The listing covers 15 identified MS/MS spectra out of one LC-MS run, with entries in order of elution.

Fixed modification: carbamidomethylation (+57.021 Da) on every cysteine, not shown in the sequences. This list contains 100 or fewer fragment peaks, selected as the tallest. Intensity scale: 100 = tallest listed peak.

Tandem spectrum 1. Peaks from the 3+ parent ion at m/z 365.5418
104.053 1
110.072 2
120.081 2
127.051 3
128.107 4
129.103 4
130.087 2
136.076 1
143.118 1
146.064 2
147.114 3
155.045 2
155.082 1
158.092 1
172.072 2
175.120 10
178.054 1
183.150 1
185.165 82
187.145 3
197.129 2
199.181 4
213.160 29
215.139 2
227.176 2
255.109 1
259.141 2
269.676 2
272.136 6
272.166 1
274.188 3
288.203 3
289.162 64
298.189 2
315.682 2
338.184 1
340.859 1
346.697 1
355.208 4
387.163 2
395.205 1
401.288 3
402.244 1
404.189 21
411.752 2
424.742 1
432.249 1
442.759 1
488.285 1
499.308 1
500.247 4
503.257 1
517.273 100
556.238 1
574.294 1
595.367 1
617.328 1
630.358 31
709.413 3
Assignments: 110.072 [immonium H], 155.045 [b2-NH3], 158.092 [y1-NH3], 172.072 [b2], 175.120 [y1], 255.109 [b3-H2O], 269.676 [y4++], 288.203 [y2], 298.189 [y5++], 346.697 [y6-NH3++], 355.208 [y6++], 395.205 [b8-H2O++], 401.288 [y3], 411.752 [y7++], 500.247 [b5], 595.367 [y5], 709.413 [y6]
Best hit: GNTLNGHIIR
P(correct): 90%

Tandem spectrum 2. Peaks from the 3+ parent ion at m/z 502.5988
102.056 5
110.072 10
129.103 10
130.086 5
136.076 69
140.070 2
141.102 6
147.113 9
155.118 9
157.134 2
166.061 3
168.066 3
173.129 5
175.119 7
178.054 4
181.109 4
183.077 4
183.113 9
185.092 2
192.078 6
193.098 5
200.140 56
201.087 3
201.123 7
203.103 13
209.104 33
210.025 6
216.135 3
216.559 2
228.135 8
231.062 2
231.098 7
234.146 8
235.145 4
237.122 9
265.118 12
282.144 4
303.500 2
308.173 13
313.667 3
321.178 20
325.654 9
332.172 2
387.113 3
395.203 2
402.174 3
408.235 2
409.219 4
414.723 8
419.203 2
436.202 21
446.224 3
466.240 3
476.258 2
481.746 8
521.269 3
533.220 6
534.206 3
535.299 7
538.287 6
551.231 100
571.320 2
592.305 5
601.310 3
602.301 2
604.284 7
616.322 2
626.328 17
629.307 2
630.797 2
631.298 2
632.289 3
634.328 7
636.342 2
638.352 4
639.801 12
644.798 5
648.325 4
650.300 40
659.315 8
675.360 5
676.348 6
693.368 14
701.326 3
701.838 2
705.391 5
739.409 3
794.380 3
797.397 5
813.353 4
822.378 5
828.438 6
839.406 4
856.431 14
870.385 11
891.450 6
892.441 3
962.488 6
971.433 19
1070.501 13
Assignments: 102.056 [immonium E], 175.119 [y1], 203.103 [a2], 231.098 [b2], 446.224 [y8++], 481.746 [y9++], 538.287 [y10++], 631.298 [y5-NH3], 638.352 [y12++], 648.325 [y5], 891.450 [y8], 962.488 [y9]
Best hit: TESIIAGSVCANKR
P(correct): 90%

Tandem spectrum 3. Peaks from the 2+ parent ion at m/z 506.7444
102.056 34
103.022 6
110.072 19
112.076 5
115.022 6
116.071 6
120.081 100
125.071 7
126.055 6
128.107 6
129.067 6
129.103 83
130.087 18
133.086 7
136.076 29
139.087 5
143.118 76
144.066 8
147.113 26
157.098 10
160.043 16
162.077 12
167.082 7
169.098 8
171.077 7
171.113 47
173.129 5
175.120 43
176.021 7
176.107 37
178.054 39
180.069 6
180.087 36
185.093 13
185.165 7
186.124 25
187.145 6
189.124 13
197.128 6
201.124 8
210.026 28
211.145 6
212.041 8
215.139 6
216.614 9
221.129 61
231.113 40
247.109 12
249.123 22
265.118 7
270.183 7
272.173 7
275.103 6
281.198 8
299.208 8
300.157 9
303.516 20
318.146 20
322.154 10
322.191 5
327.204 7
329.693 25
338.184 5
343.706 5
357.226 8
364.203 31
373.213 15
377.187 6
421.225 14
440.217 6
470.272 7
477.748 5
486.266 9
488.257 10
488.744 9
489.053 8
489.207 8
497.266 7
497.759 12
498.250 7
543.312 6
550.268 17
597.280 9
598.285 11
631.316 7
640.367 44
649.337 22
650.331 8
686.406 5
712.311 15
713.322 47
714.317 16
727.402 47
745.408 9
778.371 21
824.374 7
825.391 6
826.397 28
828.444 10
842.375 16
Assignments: 102.056 [immonium E], 136.076 [immonium Y], 143.118 [a2], 171.113 [b2], 175.120 [y1], 300.157 [b3], 322.154 [y2], 357.226 [y3-CH4SO], 421.225 [y3], 486.266 [y4-CH4SO], 550.268 [y4], 649.337 [y5-CH4SO], 778.371 [y6-CH4SO], 824.374 [y6-H2O], 842.375 [y6]
Best hit: GLEYEVM(+15.99)R
P(correct): 99%

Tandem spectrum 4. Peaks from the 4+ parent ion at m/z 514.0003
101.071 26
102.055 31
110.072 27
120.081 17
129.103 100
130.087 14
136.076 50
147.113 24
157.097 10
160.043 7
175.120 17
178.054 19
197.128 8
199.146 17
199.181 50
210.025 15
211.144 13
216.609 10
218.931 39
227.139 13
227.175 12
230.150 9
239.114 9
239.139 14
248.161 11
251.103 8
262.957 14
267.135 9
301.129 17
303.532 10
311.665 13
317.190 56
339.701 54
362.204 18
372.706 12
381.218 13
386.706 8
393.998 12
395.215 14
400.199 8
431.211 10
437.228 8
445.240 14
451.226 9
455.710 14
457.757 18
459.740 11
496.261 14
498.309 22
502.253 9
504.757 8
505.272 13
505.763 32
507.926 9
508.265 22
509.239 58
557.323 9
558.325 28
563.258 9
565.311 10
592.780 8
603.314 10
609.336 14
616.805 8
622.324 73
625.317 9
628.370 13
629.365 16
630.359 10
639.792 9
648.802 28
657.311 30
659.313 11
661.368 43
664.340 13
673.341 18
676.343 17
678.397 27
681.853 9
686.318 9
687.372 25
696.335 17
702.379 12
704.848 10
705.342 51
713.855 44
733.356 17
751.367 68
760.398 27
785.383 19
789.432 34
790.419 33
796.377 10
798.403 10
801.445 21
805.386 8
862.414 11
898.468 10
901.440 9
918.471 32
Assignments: 101.071 [immonium Q], 110.072 [immonium H], 129.103 [a2], 136.076 [immonium Y], 157.097 [b2], 175.120 [y1], 496.261 [y4], 592.780 [y9++], 659.313 [y5], 796.377 [y6], 798.403 [b7]
Best hit: GVYHVQNAM(+15.99)IQHYYTGR
P(correct): 90%

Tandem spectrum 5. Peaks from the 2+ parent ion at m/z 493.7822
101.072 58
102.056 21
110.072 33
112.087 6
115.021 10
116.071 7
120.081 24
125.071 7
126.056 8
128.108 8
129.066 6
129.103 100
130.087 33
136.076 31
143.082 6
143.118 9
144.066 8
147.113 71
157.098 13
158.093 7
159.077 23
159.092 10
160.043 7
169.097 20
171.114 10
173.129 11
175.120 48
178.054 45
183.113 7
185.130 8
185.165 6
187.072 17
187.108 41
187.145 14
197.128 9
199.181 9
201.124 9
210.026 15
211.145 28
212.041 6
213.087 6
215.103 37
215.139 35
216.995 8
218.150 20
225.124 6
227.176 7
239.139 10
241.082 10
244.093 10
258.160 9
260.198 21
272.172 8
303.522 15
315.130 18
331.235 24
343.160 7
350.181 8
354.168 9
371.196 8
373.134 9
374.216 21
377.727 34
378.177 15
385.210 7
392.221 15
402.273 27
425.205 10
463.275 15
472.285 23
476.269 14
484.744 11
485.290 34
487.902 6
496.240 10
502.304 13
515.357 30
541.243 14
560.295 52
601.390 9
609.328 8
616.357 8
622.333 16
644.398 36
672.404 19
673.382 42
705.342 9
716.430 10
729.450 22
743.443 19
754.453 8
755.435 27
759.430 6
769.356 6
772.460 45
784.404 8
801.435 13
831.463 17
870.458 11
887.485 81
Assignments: 101.072 [immonium Q], 102.056 [immonium E], 129.103 [y1-H2O], 130.087 [y1-NH3], 147.113 [y1], 187.108 [a2], 215.103 [b2], 260.198 [y2], 331.235 [y3], 343.160 [b3], 371.196 [internal QEL], 373.134 [internal DQE], 377.727 [y7-H2O++], 385.210 [internal ELAA], 402.273 [y4], 515.357 [y5], 644.398 [y6], 754.453 [y7-H2O], 755.435 [y7-NH3], 772.460 [y7], 870.458 [y8-NH3], 887.485 [y8]
Best hit: VDQELAALK
P(correct): 99%

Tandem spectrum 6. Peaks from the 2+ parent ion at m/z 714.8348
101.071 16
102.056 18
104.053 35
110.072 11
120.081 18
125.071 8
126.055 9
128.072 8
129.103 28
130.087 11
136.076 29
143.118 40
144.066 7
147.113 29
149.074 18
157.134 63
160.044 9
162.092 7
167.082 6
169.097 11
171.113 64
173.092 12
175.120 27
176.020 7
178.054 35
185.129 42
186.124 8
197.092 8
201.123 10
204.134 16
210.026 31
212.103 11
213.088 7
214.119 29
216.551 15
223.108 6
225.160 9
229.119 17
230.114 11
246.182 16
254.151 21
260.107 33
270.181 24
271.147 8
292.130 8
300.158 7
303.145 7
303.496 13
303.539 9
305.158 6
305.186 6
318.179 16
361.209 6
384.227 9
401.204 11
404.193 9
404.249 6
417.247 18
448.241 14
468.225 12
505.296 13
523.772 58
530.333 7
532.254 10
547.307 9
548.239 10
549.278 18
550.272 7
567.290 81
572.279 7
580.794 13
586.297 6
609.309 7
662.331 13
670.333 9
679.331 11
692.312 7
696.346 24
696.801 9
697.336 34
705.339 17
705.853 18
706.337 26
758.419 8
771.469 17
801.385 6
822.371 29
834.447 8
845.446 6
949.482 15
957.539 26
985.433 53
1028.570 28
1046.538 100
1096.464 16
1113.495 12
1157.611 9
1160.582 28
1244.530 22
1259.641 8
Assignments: 101.071 [immonium Q], 104.053 [immonium M], 129.103 [y1-H2O], 130.087 [y1-NH3], 136.076 [immonium Y], 147.113 [y1], 157.134 [a2], 185.129 [b2], 246.182 [y2], 361.209 [y3], 401.204 [internal VSDV], 448.241 [y4], 547.307 [y5], 548.239 [y9-H2O++], 662.331 [y6], 822.371 [y7], 985.433 [y8], 1096.464 [y9-NH3], 1113.495 [y9], 1244.530 [y10]
Best hit: AIMQYCDVSDVK
P(correct): 99%

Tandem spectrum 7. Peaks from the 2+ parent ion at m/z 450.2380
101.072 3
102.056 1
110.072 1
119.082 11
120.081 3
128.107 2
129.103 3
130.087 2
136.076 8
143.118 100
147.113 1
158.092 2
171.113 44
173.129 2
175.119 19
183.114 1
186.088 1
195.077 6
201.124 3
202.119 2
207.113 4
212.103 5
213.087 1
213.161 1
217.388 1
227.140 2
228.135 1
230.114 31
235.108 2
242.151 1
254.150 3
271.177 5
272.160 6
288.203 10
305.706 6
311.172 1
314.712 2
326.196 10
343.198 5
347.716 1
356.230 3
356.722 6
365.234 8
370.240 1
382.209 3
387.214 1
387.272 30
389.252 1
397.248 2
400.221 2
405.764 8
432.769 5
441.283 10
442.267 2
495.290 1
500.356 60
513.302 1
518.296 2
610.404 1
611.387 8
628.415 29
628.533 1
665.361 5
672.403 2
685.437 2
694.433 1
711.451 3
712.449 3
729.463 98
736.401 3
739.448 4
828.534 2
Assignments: 102.056 [immonium E], 120.081 [immonium F], 136.076 [immonium Y], 158.092 [y1-NH3], 175.119 [y1], 207.113 [a2], 235.108 [b2], 271.177 [y2-NH3], 288.203 [y2], 389.252 [y3], 518.296 [y4], 665.361 [y5], 736.401 [y6]
Best hit: YAFETIR
P(correct): 90%

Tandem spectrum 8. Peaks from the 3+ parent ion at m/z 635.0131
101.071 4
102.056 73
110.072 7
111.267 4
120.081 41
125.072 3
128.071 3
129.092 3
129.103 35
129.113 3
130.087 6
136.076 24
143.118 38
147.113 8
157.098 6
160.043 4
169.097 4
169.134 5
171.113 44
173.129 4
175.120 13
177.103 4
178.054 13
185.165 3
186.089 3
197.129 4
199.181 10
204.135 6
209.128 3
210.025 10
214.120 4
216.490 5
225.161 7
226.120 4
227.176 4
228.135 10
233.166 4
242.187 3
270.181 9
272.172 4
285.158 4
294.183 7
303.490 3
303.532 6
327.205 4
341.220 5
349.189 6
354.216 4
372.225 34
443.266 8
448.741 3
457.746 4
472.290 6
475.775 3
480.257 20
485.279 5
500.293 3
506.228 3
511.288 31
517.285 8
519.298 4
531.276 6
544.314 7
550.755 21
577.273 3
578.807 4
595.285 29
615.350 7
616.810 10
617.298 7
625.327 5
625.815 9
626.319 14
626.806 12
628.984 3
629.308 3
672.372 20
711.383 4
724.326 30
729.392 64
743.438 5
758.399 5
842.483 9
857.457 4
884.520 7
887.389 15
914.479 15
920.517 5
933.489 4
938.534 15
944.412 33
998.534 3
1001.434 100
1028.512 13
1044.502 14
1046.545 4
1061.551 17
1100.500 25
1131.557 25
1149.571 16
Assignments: 120.081 [immonium F], 129.103 [y1-H2O], 130.087 [y1-NH3], 147.113 [y1], 186.089 [b2], 204.135 [y2], 226.120 [internal PAG], 228.135 [internal IGG], 327.205 [internal TKP], 354.216 [y4-H2O], 372.225 [y4], 443.266 [y5], 448.741 [b9-H2O++], 457.746 [b9++], 500.293 [internal PVVGF], 531.276 [b10++], 544.314 [y6], 578.807 [b11-H2O++], 615.350 [y7], 672.372 [y8], 711.383 [y9-H2O], 729.392 [y9], 758.399 [b7], 842.483 [y10], 857.457 [b8], 914.479 [b9], 1044.502 [b10-NH3], 1046.545 [y12], 1061.551 [b10]
Best hit: ANM(+15.99)TKPVVGFIGGATAPAGK
P(correct): 99%

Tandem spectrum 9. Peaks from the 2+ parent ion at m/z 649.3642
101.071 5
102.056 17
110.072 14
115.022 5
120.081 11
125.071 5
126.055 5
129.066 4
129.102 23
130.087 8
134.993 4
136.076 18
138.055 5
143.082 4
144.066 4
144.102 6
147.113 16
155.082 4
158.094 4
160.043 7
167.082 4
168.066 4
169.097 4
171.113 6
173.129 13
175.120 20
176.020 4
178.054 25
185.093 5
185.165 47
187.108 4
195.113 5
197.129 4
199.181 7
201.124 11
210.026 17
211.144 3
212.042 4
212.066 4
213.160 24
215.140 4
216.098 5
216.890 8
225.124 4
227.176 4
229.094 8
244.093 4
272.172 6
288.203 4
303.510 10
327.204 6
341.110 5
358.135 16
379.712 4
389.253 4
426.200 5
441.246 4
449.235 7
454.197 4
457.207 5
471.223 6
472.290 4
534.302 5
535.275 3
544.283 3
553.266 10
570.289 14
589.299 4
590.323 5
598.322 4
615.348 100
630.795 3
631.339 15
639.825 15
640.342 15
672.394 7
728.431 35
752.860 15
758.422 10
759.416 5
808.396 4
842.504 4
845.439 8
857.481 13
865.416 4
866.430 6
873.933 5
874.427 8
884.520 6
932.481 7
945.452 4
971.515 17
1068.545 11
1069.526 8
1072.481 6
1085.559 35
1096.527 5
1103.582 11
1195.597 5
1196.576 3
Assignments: 102.056 [immonium E], 158.094 [y1-NH3], 175.120 [y1], 185.165 [a2], 213.160 [b2], 288.203 [y2], 327.204 [b3], 358.135 [internal NNE], 389.253 [y3], 441.246 [b4], 457.207 [internal VNNE], 471.223 [internal NNEI], 553.266 [b5-NH3], 570.289 [b5], 598.322 [y5-NH3], 615.348 [y5], 728.431 [y6], 857.481 [y7], 971.515 [y8], 1085.559 [y9]
Best hit: IVNNEIPETLR
P(correct): 99%

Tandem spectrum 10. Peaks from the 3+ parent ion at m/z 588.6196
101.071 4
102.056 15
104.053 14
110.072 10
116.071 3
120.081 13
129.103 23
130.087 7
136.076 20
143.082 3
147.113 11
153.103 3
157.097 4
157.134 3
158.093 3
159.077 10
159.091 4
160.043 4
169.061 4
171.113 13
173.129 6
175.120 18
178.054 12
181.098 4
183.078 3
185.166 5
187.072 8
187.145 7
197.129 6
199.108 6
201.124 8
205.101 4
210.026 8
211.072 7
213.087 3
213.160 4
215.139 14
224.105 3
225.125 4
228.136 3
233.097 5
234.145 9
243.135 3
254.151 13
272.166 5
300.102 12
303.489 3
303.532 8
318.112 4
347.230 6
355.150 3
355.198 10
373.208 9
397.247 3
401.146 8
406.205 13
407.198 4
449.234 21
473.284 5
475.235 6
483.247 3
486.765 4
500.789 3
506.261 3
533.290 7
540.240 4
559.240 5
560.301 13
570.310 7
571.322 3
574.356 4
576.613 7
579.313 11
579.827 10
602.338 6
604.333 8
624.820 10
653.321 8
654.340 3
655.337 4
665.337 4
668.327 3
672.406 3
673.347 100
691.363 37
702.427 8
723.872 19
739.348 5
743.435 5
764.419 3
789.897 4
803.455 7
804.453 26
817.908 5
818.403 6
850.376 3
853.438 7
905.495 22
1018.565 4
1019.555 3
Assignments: 102.056 [a1], 104.053 [immonium M], 120.081 [immonium F], 158.093 [y1-NH3], 159.077 [a2], 169.061 [b2-H2O], 175.120 [y1], 187.072 [b2], 300.102 [b3-H2O], 318.112 [b3], 401.146 [b4-H2O], 473.284 [y5], 486.765 [y9++], 560.301 [y10++], 624.820 [y11++], 673.347 [y12++], 723.872 [y13++], 817.908 [y15++], 818.403 [y15++ iso1]
Best hit: EGMTPEFVRDEVAAGR
P(correct): 99%

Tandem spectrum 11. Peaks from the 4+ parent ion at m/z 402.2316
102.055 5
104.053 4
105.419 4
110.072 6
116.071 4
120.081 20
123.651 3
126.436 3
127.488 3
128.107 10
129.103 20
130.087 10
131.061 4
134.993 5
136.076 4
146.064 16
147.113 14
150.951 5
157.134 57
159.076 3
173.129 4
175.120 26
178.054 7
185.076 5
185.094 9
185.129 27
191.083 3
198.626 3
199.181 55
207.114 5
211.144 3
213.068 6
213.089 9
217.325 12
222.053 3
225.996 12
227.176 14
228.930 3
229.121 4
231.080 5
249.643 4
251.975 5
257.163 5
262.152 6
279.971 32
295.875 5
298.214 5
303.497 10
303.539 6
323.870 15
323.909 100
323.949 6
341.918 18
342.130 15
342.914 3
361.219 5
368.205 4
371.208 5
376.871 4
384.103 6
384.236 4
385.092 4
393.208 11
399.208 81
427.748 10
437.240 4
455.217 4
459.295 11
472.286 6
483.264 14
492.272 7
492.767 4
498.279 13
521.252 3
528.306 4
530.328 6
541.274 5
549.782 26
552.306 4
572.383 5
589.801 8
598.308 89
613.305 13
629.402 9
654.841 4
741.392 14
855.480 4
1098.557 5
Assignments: 102.055 [immonium E], 110.072 [immonium H], 175.120 [y1], 199.181 [a2], 227.176 [b2], 249.643 [y4++], 262.152 [y2], 298.214 [b3], 342.130 [internal PDE], 361.219 [y3], 371.208 [y6++], 399.208 [y10+++], 427.748 [y7++], 455.217 [internal LPDE], 483.264 [y8-H2O++], 492.272 [y8++], 498.279 [y4], 541.274 [y9-NH3++], 549.782 [y9++], 589.801 [y10-NH3++], 598.308 [y10++], 613.305 [y5], 654.841 [y11++], 741.392 [y6], 1098.557 [y9]
Best hit: LLALPDEIKDHVSR
P(correct): 99%

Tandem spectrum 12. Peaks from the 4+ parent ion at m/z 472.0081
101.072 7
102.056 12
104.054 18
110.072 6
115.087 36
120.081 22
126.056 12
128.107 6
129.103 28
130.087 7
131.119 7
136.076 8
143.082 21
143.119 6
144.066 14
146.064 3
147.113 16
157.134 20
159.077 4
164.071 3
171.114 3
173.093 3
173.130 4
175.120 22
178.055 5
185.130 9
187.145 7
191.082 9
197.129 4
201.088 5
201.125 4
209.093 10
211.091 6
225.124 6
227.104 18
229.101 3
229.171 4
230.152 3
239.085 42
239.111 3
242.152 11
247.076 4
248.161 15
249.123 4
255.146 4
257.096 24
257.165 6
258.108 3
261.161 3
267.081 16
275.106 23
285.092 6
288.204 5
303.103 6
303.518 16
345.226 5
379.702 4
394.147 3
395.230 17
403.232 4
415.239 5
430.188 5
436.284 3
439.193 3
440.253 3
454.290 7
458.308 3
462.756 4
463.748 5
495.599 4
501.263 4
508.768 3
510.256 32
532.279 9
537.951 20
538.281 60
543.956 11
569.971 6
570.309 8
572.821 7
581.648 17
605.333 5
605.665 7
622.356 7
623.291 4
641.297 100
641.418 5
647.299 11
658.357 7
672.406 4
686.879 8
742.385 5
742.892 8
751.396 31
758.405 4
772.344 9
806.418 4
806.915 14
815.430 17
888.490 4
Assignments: 101.072 [immonium Q], 102.056 [immonium E], 115.087 [a2], 143.082 [b2], 175.120 [y1], 403.232 [y3], 415.239 [y10+++], 501.263 [y12+++], 508.768 [y8++], 532.279 [y4], 543.956 [y13+++], 572.821 [y9++], 581.648 [y14+++], 605.333 [y15+++], 605.665 [y15+++ iso1], 622.356 [y10++], 647.299 [y5], 686.879 [y11++], 742.385 [y12-H2O++], 742.892 [y12-NH3++], 751.396 [y12++], 806.418 [y13-H2O++], 806.915 [y13-NH3++], 815.430 [y13++], 888.490 [y7]
Best hit: AAIQEEVKQLKDEIDR
P(correct): 99%

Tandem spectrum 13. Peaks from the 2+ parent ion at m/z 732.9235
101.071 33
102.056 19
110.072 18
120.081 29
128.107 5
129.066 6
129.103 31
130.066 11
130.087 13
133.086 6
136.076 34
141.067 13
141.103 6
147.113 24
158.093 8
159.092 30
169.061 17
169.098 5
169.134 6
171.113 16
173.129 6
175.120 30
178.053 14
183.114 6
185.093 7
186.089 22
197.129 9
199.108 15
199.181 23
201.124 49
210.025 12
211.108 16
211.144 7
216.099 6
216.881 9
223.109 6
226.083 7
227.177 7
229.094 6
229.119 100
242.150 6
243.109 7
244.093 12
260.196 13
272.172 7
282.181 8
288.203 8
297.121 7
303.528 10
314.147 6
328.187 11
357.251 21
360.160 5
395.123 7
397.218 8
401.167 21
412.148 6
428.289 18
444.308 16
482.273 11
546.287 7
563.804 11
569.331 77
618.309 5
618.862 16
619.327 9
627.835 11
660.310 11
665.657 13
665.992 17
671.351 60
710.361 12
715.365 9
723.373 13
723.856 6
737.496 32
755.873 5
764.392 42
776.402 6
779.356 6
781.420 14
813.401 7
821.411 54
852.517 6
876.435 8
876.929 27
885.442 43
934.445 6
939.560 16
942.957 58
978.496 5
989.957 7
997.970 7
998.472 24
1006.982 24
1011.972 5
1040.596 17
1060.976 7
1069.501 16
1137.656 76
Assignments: 102.056 [a1], 129.103 [y1-H2O], 130.087 [y1-NH3], 147.113 [y1], 201.124 [a2], 211.108 [b2-H2O], 229.119 [b2], 260.196 [y2], 282.181 [internal APL], 328.187 [b3], 357.251 [y3], 401.167 [internal PTSD], 428.289 [y4], 569.331 [y11++], 618.862 [y12++], 737.496 [y7], 852.517 [y8], 939.560 [y9], 1040.596 [y10], 1137.656 [y11]
Best hit: EVVPTSDPLVAPLK
P(correct): 99%

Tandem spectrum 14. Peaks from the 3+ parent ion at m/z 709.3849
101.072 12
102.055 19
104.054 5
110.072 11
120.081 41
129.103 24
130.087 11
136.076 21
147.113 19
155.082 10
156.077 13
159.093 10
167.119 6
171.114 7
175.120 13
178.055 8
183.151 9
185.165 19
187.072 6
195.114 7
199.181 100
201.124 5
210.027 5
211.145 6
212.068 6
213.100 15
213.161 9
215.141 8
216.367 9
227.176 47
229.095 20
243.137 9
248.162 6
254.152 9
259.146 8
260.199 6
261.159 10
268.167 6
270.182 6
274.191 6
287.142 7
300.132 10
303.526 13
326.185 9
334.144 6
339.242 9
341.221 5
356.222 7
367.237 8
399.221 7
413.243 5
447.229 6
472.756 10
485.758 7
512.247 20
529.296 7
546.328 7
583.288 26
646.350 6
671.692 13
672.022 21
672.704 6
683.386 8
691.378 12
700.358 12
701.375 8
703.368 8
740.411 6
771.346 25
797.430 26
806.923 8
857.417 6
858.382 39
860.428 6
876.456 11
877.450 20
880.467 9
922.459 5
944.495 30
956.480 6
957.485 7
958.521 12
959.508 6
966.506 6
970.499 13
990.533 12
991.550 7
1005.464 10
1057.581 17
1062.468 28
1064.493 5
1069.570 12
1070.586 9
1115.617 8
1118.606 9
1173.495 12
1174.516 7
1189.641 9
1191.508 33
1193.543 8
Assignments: 101.072 [immonium Q], 102.055 [immonium E], 110.072 [immonium H], 120.081 [immonium F], 129.103 [y1-H2O], 130.087 [y1-NH3], 147.113 [y1], 183.151 [a2], 211.145 [b2], 254.152 [internal PGV], 260.199 [y2], 268.167 [b3], 339.242 [a4], 367.237 [b4], 399.221 [y8++], 472.756 [y9++], 529.296 [y10++], 546.328 [y5], 671.692 [y19+++], 672.022 [y19+++ iso1], 683.386 [y6], 740.411 [y7], 797.430 [y8], 806.923 [y15++], 880.467 [y16++], 944.495 [y9], 958.521 [y18++], 970.499 [b9], 990.533 [b19++], 1057.581 [y10], 1069.570 [b10]
Best hit: LPGVFAQQEVIFGGHGQTLK
P(correct): 99%

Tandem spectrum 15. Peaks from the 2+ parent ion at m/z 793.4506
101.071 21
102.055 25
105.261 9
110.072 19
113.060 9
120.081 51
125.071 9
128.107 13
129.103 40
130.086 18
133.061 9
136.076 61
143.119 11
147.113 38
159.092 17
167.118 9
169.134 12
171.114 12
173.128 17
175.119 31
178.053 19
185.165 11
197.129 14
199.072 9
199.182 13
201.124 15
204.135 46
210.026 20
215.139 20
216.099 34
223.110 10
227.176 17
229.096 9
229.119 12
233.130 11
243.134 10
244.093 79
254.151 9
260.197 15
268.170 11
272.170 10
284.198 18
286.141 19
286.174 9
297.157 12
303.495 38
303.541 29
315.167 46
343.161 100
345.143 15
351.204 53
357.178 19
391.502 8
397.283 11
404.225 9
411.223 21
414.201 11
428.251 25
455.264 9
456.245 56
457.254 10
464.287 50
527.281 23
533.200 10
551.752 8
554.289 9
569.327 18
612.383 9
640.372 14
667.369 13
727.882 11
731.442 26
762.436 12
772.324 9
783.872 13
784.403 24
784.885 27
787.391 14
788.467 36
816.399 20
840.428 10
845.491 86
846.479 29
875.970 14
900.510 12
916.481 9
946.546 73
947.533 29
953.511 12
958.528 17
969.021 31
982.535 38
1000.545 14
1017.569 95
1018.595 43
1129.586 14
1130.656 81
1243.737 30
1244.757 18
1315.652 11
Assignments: 120.081 [immonium F], 129.103 [y1-H2O], 130.086 [y1-NH3], 143.119 [internal AV-CO], 147.113 [y1], 171.114 [internal AV], 199.182 [internal IL-CO], 204.135 [y2], 216.099 [a3], 227.176 [internal IL], 244.093 [b3], 284.198 [internal AVI], 286.141 [internal DAV], 286.174 [internal LAT], 315.167 [a4], 343.161 [b4], 351.204 [y3], 397.283 [internal AVIL], 428.251 [a5], 456.245 [b5], 464.287 [y4], 569.327 [b6], 640.372 [b7], 731.442 [y7], 788.467 [y8], 845.491 [y9], 946.546 [y10], 1000.545 [y11-NH3], 1017.569 [y11], 1130.656 [y12], 1243.737 [y13]
Best hit: GDAVILATGGPGIIFGK
P(correct): 99%

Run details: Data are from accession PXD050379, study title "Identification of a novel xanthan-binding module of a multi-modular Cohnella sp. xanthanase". Organism of origin: Cohnella sp. Sample conditions: strain: 56 VKM B-36720; genome: JAZDQE000000000; material: culture supernatant (secretome); extract: in-gel tryptic digest. For digestion, trypsin was used. Note that the data were acquired on Q Exactive HF with HCD fragmentation.